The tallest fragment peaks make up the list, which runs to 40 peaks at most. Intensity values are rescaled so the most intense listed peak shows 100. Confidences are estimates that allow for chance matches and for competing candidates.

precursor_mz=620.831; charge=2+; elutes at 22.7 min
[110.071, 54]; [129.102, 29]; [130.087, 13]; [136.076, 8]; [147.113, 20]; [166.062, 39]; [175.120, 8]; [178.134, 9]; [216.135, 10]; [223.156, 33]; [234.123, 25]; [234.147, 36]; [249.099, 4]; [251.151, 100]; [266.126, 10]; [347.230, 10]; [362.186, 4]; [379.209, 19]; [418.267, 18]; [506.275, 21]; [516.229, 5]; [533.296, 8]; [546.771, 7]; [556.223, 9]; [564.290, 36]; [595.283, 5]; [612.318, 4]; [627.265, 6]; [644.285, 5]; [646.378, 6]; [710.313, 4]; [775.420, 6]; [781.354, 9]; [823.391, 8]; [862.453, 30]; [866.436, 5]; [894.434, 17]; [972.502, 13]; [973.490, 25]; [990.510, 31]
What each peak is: 147.11 -> y1, 234.15 -> y2, 347.23 -> y3, 418.27 -> y4, 533.30 -> y5, 646.38 -> y6, 775.42 -> y7, 862.45 -> y8, 990.51 -> y9, 564.29 -> y10++, 251.15 -> b2, 379.21 -> b3, 595.28 -> b5, 823.39 -> b7, 894.43 -> b8, 129.10 -> y1-H2O, 130.09 -> y1-NH3, 216.14 -> y2-H2O, 972.50 -> y9-H2O, 973.49 -> y9-NH3, 362.19 -> b3-NH3, 223.16 -> a2, 866.44 -> a8, 612.32 -> precursor-NH3++, 266.13 -> internal HQ, 110.07 -> H immonium
Top hit: LHQSELDALSK
Estimated confidence: 99%
Calculated monoisotopic mass: 1239.6459 Da
Intensity explained: 78%
Measured neutral mass: 1239.647 Da
Order not shown by the fragments: none

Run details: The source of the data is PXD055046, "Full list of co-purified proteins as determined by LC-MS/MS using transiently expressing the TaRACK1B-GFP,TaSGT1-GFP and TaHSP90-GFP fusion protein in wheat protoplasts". The sample originates from Triticum aestivum. Protoplasts harvested 16 h after transfection, lysed, immunoprecipitated on beads, glycine elution; SDS lysis, overnight trypsin digestion, C18 desalting; nanoLC (Easy nLC) Q Exactive LC-MS/MS, data-dependent acquisition. Recorded for this sample: material: protoplasts; genotype: transient expression of TaSGT1-GFP; treatment: bait TaSGT1-GFP; time: 16 h after transfection; extract: immunoprecipitation eluate. The protease used was trypsin. Peptide fragmentation: HCD.